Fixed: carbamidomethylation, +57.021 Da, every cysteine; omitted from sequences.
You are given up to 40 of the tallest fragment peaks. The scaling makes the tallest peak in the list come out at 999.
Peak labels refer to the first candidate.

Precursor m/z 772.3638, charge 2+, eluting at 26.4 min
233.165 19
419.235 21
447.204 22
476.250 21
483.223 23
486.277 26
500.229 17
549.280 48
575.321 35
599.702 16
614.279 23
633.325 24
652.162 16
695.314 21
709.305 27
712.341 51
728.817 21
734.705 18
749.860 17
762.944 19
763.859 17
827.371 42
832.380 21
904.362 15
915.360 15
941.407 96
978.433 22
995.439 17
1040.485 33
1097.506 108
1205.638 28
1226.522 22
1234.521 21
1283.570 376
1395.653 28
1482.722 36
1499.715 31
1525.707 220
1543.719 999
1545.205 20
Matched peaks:
* 549.280 = y5
* 712.341 = y6 +Y
* 827.371 = y7 +D
* 941.407 = y8 +N
* 1040.485 = y9 +V
* 1097.506 = y10 +G
* 1226.522 = y11 +E
* 1283.570 = y12 +G
* 832.380 = b8
* 995.439 = b9 +Y
* 695.314 = y6-NH3
* 978.433 = b9-NH3
* 233.165 = a2
* 763.859 = prec-NH3++
* 1543.719 = prec
Likeliest peptide: FLGEGVNDYGGPYR [99%]
Chemical formula: C70H98N18O22
Precursor error: +1.8 ppm
Bonds covered: 8 of 13
Precursor neutral mass: 1542.713 Da
Residues whose order the peaks leave open: F1-L2, G10-R14

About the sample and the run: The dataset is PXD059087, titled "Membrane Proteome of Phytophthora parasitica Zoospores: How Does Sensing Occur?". Sample from Phytophthora nicotianae. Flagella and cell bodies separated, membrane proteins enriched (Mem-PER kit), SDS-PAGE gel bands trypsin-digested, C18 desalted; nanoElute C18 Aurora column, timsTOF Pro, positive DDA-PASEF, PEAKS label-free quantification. Experimental condition: material: zoospore cell body membrane fraction; time: zoospore stage; medium: V8 liquid medium, then 2% water agar for 7 days, zoospores released in water; extract: membrane-enriched (Mem-PER), SDS-PAGE gel band in-gel tryptic digest. Peptides were generated by digestion with trypsin. These spectra were measured on timsTOF Pro.